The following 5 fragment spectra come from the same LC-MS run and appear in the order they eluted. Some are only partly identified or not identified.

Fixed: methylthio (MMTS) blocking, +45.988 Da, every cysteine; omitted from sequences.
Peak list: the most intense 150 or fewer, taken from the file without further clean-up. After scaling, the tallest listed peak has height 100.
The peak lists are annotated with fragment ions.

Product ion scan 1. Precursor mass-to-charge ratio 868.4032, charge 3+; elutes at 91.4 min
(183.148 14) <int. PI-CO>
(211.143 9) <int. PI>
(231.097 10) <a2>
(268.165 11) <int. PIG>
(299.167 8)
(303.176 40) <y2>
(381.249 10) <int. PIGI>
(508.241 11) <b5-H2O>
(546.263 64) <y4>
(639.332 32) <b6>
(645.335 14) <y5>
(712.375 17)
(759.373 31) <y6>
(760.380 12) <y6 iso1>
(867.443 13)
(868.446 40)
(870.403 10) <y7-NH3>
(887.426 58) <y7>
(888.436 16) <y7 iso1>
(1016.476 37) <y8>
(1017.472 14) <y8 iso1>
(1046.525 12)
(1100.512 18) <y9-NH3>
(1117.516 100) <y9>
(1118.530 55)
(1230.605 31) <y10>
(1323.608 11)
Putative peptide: EEPIGISGDEDTQITEQNVNEQR with an M+2 precursor (very likely, 90%)
Share of listed intensity explained: 78% | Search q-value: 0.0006 | Source protein: GTPase-activating protein GYP5 (GYP5, Q12344) | Residues: 78-100

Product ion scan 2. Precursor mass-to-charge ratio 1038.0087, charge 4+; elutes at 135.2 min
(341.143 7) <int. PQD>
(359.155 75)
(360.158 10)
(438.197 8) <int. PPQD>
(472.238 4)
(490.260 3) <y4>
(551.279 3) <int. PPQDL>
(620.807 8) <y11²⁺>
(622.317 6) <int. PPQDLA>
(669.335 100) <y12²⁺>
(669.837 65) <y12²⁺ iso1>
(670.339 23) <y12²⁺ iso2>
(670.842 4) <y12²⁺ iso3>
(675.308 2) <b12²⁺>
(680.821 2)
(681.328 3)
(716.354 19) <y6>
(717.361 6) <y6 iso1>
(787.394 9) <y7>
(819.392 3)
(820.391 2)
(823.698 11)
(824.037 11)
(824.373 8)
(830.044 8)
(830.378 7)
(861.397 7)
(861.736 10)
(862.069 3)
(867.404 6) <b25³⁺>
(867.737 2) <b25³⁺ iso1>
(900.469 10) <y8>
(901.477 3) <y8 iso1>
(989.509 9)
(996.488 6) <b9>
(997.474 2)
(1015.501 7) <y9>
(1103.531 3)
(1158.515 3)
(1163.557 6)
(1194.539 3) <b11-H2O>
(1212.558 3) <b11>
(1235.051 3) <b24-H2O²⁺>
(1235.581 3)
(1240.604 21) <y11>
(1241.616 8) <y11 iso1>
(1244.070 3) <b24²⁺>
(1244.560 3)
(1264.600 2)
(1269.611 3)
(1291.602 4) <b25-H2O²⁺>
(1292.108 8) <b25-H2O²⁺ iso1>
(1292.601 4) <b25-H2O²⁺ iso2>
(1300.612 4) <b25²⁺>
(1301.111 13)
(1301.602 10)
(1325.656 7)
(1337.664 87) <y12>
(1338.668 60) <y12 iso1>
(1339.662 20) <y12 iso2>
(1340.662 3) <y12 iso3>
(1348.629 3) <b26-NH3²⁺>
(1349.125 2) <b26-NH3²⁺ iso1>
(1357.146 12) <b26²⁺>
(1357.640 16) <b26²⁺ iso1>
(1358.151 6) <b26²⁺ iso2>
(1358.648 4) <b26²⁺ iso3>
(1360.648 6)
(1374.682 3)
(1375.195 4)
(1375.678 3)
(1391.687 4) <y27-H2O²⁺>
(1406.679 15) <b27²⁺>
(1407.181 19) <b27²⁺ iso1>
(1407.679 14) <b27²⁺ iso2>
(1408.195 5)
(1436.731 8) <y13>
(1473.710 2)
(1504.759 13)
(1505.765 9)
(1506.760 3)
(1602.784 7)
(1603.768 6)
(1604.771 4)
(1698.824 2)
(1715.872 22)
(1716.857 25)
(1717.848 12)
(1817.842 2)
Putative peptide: N(+0.98)GELVM(+15.99)HVVSEHVENAGVHSGDATLIVPPQDLAPETVDR (likely, 70%)

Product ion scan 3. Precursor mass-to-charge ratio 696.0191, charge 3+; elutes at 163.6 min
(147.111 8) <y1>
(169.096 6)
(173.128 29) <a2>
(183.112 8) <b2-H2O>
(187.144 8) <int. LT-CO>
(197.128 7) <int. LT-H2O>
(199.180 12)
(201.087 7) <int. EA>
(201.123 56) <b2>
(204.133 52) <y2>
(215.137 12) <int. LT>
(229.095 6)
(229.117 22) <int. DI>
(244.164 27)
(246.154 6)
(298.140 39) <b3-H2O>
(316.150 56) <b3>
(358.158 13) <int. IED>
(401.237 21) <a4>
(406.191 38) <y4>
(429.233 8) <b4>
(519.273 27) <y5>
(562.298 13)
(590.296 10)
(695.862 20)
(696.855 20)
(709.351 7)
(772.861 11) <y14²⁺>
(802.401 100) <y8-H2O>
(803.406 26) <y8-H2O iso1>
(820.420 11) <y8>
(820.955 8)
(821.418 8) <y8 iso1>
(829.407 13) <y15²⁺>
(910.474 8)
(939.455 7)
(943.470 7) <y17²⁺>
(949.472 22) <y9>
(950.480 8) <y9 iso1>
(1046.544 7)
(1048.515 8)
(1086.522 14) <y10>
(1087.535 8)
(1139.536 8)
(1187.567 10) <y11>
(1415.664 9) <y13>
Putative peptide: LSDIIEDLTHEAMVISN(+0.98)GK (near certain, 98%)
Share of listed intensity explained: 78% | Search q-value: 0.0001 | Source protein: Cullin-3 (CUL3, P53202) | Residues: 265-283

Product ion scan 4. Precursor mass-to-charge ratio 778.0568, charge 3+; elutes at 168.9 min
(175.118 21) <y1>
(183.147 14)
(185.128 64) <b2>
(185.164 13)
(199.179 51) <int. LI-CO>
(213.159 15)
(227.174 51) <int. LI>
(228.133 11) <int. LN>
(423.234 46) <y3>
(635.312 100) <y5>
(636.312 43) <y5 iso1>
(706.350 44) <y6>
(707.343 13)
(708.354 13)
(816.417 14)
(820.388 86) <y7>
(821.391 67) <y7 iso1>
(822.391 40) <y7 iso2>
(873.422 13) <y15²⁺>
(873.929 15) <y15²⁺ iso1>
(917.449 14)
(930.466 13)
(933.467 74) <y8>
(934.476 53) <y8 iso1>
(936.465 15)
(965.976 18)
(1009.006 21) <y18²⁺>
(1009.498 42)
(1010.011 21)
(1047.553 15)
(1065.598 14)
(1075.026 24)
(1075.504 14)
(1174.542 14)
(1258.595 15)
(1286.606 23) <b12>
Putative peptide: AIMSALDNFSTLILNAPDFTR plus a sodium ion in place of a proton (+21.982 Da), site not determined (very likely, 90%)
Source protein: Uridine permease (FUI1, P38196) | Residues: 335-355

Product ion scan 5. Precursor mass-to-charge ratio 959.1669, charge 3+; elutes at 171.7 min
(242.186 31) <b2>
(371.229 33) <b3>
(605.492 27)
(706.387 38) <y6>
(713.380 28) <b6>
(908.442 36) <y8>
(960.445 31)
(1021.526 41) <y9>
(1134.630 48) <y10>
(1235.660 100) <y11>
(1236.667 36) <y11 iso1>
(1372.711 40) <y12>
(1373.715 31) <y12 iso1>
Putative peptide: LKENIDEVFETAIHTLLSDSLYAPR with an M+1 precursor (very likely, 90%)
Share of listed intensity explained: 89% | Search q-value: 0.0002 | Source protein: GTP-binding protein RHO4 (RHO4, Q00246) | Residues: 223-247

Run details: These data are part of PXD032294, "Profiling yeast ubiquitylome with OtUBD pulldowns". Organism of origin: Saccharomyces cerevisiae. Protease used: trypsin. Run on Q Exactive.